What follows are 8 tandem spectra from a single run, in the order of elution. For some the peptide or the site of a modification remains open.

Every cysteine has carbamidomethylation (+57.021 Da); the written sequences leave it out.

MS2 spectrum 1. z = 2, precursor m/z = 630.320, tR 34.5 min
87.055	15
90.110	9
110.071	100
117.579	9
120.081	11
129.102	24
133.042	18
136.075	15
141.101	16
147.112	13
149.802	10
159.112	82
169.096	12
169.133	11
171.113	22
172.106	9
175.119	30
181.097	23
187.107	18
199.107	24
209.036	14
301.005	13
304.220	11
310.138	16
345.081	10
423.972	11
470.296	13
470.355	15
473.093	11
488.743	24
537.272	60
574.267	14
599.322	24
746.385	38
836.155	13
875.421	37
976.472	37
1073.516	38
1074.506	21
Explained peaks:
mz,ion
175.12,y1
599.32,y5
746.39,y6
875.42,y7
976.47,y8
488.74,y8^2
1073.52,y9
537.27,y9^2
187.11,b2
169.10,b2-H2O
159.11,a2
171.11,PT-CO internal
181.10,PT-H2O internal
199.11,PT internal
110.07,H immonium
120.08,F immonium
Peptide call: SVPTEFSHISR
Match probability: 99%
Chemical formula: C55H86N16O18; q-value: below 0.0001; Order not shown by the fragments: S1-V2, S7-S10

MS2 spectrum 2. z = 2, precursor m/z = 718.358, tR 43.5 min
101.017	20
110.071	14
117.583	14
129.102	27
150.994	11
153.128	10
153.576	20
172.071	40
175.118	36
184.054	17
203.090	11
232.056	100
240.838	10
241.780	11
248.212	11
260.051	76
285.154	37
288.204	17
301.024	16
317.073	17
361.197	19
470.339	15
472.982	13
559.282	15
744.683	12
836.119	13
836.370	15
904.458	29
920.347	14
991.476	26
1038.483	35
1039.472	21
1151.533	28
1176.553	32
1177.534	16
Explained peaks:
mz,ion
175.12,y1
559.28,y5
1038.48,y9
172.07,b2
285.15,b3
Peptide call: NGIITTYNPSAER
Match probability: 90%
Chemical formula: C61H98N18O22; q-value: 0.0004; Order not shown by the fragments: N1-G2, T5-N8, P9-E12

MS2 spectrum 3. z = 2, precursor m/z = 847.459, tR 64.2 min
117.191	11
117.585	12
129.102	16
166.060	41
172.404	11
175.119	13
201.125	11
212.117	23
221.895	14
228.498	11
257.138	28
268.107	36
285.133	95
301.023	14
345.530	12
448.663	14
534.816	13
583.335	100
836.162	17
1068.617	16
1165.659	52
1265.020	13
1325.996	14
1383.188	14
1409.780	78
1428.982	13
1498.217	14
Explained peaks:
mz,ion
175.12,y1
1068.62,y9
534.82,y9^2
1165.66,y10
583.34,y10^2
1409.78,y12
285.13,b2
257.14,a2
Peptide call: FHPFPPSNLQLIQR
Match probability: 90%
Chemical formula: C80H120N22O19; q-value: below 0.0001; Order not shown by the fragments: F1-H2, P3-F4, P6-Q13

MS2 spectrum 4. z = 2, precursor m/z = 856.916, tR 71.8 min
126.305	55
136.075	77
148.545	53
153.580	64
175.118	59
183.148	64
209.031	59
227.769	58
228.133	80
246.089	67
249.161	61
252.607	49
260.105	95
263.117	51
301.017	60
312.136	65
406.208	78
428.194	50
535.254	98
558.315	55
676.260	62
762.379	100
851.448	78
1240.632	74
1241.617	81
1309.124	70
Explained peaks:
mz,ion
406.21,y3
535.25,y4
762.38,y6
1240.63,y10
246.09,b3
136.08,Y immonium
Peptide call: GGMQVYTTLNLEMQK
Match probability: 90%
Chemical formula: C73H121N19O24S2; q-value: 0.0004; Order not shown by the fragments: G1-M3, Q4-V5, Y6-L9, N10-L11, M13-K15

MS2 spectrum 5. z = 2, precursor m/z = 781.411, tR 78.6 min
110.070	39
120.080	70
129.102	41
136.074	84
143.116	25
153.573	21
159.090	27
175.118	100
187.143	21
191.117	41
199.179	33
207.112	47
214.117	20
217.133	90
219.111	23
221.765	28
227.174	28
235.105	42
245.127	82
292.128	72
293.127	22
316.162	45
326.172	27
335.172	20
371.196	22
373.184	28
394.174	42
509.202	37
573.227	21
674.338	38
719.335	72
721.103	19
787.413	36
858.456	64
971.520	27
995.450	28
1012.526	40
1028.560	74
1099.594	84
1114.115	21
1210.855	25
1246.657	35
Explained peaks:
mz,ion
175.12,y1
674.34,y5
787.41,y6
858.46,y7
971.52,y8
1028.56,y9
1099.59,y10
1246.66,y11
219.11,b2
316.16,b3
191.12,a2
207.11,AY-CO internal
217.13,FP-CO internal
235.11,AY internal
245.13,FP internal
373.18,PFAG internal
110.07,H immonium
120.08,F immonium
136.07,Y immonium
Peptide call: AFPFAGLALQAYHR
Match probability: 99%
Chemical formula: C75H108N20O17; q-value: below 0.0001; Order not shown by the fragments: A1-F2, Q10-H13

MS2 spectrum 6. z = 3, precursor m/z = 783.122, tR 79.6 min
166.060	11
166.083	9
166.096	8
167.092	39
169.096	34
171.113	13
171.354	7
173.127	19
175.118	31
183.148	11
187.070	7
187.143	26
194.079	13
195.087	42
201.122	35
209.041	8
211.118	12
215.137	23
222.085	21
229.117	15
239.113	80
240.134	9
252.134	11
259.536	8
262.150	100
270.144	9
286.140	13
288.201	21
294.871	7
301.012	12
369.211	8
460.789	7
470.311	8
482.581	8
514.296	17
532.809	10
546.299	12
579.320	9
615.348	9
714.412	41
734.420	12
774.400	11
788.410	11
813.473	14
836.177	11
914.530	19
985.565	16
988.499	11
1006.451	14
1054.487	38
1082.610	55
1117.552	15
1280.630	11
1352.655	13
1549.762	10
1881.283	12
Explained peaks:
mz,ion
175.12,y1
288.20,y2
514.30,y4
615.35,y5
714.41,y6
813.47,y7
914.53,y8
985.57,y9
1082.61,y10
532.81,y10-H2O^2
240.13,b2-H2O
369.21,b3-NH3
252.13,PAT-H2O internal
270.14,PAT internal
286.14,VAD internal
Peptide call: EKKPLSALVADLPATVVTPEIR
Match probability: 90%
Chemical formula: C106H183N27O32; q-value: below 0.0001; Order not shown by the fragments: E1-L12, P19-E20

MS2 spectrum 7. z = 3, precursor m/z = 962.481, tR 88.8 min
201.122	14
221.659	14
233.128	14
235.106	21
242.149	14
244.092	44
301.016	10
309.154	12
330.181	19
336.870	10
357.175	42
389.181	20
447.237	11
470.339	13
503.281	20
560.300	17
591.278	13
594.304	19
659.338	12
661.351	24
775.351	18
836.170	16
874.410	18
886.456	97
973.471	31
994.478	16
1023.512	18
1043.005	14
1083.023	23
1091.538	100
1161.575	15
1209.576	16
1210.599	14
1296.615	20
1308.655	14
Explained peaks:
mz,ion
503.28,y5
560.30,y6
661.35,y7
886.46,y9
1023.51,y10
1209.58,y11
1308.66,y12
994.48,y18^2
1043.01,y19^2
1091.54,y20^2
235.11,b2
591.28,b5
1083.02,y20-NH3^2
330.18,b3-H2O
201.12,SI internal
242.15,QI internal
244.09,DQ internal
357.18,IDQ internal
Peptide call: FSIDQIPPGTYQMVVWHPQTGPGTTK
Match probability: 90%
Chemical formula: C132H197N33O38S; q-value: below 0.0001; Order not shown by the fragments: F1-S2, I3-Q5, G9-V14, P18-Q19, P22-K26

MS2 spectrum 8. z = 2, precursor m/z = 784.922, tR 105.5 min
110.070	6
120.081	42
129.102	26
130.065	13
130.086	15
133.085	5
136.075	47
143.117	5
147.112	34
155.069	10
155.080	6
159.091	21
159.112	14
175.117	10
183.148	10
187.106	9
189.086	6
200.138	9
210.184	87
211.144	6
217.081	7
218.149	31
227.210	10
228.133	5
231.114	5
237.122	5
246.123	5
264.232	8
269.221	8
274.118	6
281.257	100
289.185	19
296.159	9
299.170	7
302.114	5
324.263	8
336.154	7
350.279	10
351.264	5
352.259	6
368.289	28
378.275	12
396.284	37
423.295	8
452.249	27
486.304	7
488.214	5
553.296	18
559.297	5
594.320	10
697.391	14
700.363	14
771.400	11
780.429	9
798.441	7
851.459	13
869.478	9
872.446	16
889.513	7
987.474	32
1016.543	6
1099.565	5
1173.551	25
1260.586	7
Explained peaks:
mz,ion
147.11,y1
296.16,b3
594.32,b6
129.10,y1-H2O
130.09,y1-NH3
559.30,y5-NH3
155.08,a2
Peptide call: (pyro)-QALANLLTNAVQAMK
Match probability: 60%

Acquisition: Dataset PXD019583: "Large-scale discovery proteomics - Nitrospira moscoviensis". Organism(s): Nitrospira moscoviensis. Sample conditions: run type: fraction series; strain: M-1; genome: NZ_CP011801.1; material: cells; medium: NOB mineral salts medium with nitrite; setting: membrane bioreactor, steady state; extract: soluble protein fraction, high pH reversed-phase fractionated; fraction: high pH fraction 8. Enzyme used for proteolysis: trypsin. Recorded on Q Exactive.